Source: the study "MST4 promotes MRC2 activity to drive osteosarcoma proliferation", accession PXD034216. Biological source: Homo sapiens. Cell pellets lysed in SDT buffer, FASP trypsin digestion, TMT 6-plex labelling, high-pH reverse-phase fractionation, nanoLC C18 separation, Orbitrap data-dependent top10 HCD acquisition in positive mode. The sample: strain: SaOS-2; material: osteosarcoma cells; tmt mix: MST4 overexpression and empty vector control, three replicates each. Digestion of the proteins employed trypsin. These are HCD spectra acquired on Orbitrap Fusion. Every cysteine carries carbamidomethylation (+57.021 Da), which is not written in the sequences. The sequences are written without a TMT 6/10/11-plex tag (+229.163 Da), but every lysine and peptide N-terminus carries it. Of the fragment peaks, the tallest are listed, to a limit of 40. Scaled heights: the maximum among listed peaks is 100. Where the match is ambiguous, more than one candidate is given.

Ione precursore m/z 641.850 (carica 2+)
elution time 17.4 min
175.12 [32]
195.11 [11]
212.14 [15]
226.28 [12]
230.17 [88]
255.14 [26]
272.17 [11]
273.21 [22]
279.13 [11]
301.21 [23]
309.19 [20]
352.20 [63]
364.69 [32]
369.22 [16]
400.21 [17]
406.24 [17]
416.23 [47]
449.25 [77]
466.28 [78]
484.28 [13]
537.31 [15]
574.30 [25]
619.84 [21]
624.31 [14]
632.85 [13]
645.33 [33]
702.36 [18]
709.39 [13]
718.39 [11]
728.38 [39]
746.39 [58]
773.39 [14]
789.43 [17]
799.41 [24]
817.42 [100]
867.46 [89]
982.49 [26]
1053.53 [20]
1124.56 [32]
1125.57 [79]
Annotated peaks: 175.12 is y1 | 195.11 is int(PP) | 230.17 is cleaved tag | 255.14 is y2-NH3 | 272.17 is y2 | 273.21 is a1 | 301.21 is b1 | 352.20 is y3-NH3 | 369.22 is y3 | 416.23 is b2 | 449.25 is y4-NH3 | 466.28 is y4 | 537.31 is y5 | 574.30 is b4 | 632.85 is p-H2O(2+) | 645.33 is b5 | 709.39 is y7 | 718.39 is a6 | 728.38 is b6-H2O | 746.39 is b6 | 789.43 is a7 | 799.41 is b7-H2O | 817.42 is b7 | 867.46 is y9 | 982.49 is y10
Putative peptide: ADGTATAPPPR [secure, 99%]
PTMs: only the fixed ones
Elemental formula: C52[13C]4H92N15[15N]O18
Calculated mass: 1281.6880 Da
Bonds covered: 9 of 10
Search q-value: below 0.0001
Protein: E3 ubiquitin-protein ligase HUWE1 (HUWE1, Q7Z6Z7)
Species: Homo sapiens
Neutral mass: 1281.685 Da
Stretches of unproven order: G3-T4